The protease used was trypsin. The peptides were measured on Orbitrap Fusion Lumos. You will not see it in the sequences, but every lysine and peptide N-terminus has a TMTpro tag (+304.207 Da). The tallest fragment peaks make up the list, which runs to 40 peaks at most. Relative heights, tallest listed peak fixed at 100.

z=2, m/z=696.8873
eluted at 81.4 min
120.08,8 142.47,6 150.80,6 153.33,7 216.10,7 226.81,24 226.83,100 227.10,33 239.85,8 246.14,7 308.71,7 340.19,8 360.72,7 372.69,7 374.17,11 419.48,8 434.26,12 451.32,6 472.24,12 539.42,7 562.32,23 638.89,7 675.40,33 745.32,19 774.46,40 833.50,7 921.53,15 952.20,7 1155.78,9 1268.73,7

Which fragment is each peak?
246.14 y2; 472.24 y4; 434.26 b1; 562.32 b2; 675.40 b3; 774.46 b4; 921.53 b5; 340.19 int PEI; 374.17 int FPE; 120.08 immonium F

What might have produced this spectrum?
EQIVFPEIN 99%